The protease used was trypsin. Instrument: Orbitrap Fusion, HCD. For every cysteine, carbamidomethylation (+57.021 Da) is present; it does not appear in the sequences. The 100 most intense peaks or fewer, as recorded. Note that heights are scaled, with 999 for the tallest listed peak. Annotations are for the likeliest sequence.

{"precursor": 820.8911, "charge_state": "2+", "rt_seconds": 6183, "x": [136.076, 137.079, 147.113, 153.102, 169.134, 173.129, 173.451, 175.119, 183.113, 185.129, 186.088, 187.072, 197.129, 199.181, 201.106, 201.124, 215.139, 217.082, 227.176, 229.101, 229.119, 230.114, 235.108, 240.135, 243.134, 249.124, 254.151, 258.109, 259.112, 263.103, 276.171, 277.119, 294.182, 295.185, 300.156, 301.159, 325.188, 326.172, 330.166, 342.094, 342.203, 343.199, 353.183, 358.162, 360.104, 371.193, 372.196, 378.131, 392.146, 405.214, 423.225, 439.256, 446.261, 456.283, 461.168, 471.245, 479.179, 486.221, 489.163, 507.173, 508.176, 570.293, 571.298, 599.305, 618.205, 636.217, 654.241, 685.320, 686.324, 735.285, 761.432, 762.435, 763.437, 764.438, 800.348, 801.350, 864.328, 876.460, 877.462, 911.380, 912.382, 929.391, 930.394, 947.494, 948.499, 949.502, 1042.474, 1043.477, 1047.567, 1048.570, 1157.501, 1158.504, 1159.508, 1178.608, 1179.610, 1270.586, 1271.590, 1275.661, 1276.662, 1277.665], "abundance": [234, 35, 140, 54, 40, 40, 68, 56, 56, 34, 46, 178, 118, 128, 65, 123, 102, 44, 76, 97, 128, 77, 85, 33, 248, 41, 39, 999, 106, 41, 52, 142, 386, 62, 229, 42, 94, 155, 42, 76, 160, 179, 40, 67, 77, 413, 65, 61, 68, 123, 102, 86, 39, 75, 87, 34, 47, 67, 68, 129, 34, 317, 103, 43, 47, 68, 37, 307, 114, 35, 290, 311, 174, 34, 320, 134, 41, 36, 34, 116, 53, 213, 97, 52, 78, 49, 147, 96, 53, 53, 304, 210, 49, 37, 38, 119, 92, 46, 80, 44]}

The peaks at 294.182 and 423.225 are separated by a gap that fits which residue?
The distance between the peaks is 129.043, which fits the residue mass of glutamate (E), 129.043.

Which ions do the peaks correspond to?
147.113,y(1) +K
294.182,y(2) +F
423.225,y(3) +E
570.293,y(4) +F
685.320,y(5) +D
800.348,y(6) +N[Deamidated]
929.391,y(7) +E
1042.474,y(8) +I
1157.501,y(9) +D
1270.586,y(10) +I
258.109,b(3) +AGE
371.193,b(4) +L
599.305,b(6) +ID
276.171,y(2)-H2O
405.214,y(3)-H2O
911.380,y(7)-H2O
353.183,b(4)-H2O
230.114,a(3)
343.199,a(4)
187.072,int. GE
199.181,int. LI-CO
201.124,int. ID-CO
215.139,int. EL-CO
227.176,int. LI
229.119,int. ID
235.108,int. DF-CO
243.134,int. EL
249.124,int. FE-CO
263.103,int. DF
277.119,int. FE
300.156,int. GEL
342.094,int. EN[Deamidated]D-H2O
342.203,int. LID
358.162,int. DIE
360.104,int. EN[Deamidated]D
378.131,int. N[Deamidated]DF
392.146,int. DFE
471.245,int. ELID
507.173,int. EN[Deamidated]DF
259.112,b(3) M+1
295.185,y(2) M+1
301.159,int. GEL M+1
372.196,b(4) M+1
508.176,int. EN[Deamidated]DF M+1
571.298,y(4) M+1
686.324,y(5) M+1
801.350,y(6) M+1
912.382,y(7)-H2O M+1
930.394,y(7) M+1
1043.477,y(8) M+1
1158.504,y(9) M+1
1159.508,y(9) M+2
1271.590,y(10) M+1

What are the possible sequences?
AGELIDIEN[Deamidated]DFEFK, probability 0.99

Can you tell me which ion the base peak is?
m/z 258.109 corresponds to b(3), i.e. the first 3 residues (AGE), charge 1+.

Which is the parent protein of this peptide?
Cytidylyltransferase (spsF, D5RFG0), residues 285 to 298.

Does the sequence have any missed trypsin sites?
No.

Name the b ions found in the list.
b3, b4 and b6.